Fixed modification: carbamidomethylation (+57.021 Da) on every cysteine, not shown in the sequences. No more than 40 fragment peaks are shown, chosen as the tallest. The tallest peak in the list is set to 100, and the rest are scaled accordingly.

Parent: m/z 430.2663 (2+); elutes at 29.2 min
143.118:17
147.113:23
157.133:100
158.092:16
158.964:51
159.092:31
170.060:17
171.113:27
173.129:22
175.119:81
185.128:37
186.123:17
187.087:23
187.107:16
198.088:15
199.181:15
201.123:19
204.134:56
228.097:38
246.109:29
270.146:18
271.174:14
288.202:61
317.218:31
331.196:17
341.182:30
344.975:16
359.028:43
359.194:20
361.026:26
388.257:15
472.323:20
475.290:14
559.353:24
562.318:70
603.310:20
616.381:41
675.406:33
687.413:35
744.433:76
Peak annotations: 147.11 = y1 +K; 204.13 = y2 +G; 317.22 = y3 +I; 388.26 = y4 +A; 475.29 = y5 +S; 562.32 = y6 +S; 675.41 = y7 +I; 185.13 = b2 +AL; 186.12 = y2-H2O; 187.11 = y2-NH3; 157.13 = a2; 228.10 = int(SSA-H2O); 246.11 = int(SSA); 359.19 = int(ISSA)
Interpretation: ALISSAIGK (very strong, 99%)
Formula: C38H70N10O12; Calculated monoisotopic mass: 858.5175 Da; Precursor mass error: +0.7 ppm; Explained intensity: 39%; Bond coverage: 7 of 8; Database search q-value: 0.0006; Neutral mass: 858.518 Da; Stretches of unproven order: A1-L2
Likely interfering peptide: LGAGSALLR, 2+, precursor 429.26. Ions: 171.11 = b2; 175.12 = y1; 288.20 = y2; 472.32 = y4; 559.35 = y5; 616.38 = y6; 687.41 = y7; 744.43 = y8

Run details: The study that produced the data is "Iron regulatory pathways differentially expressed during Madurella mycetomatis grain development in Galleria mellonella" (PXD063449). Sample organism: Madurella mycetomatis. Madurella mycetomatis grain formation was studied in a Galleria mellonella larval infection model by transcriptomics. Proteolytic enzyme: trypsin. Peptides were fragmented with HCD and the spectra were recorded on Q Exactive.